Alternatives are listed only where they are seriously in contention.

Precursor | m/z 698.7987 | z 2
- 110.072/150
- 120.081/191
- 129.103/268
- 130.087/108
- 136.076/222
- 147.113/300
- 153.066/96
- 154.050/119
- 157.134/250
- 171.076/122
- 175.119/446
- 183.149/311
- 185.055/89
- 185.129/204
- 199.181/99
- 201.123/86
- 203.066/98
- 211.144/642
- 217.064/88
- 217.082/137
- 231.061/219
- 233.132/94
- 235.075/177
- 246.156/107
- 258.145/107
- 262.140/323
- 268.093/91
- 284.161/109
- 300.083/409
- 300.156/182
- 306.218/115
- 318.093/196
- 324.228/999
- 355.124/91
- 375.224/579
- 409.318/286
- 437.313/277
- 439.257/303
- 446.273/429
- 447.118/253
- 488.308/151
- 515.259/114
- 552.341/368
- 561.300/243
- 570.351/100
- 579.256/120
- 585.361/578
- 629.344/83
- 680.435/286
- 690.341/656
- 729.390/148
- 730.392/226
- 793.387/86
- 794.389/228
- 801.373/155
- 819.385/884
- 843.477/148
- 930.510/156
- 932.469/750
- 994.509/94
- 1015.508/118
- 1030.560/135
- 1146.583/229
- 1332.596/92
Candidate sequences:
* DDSM[Oxidation]LEEDSLAR: secure, 99%
Modified residues: oxidation on M4 | Molecular formula: C54H89N15O26S | Error: +0.3 ppm | Explained intensity: 32% | Bond coverage: 9 of 11 | Order taken from the database: S9-L10
Fragment assignments:
* 175.119 = y1
* 246.156 = y2
* 446.273 = y4
* 561.300 = y5
* 690.341 = y6
* 819.385 = y7
* 932.469 = y8
* 231.061 = b2
* 318.093 = b3
* 801.373 = y7-H2O
* 1015.508 = y9-CH4SO
* 300.083 = b3-H2O
* 447.118 = b4-H2O
* 203.066 = a2

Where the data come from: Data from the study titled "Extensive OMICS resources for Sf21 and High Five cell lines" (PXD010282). The study's record names Spodoptera frugiperda and Trichoplusia ni. The sample: strain: Sf21; material: cells; extract: tryptic peptides, high pH reversed-phase prefractionated; method: MaxQuant Andromeda peak list, HCD FTMS. The digest was prepared with trypsin. Charge deconvolution was applied to those fragments whose charge was readable.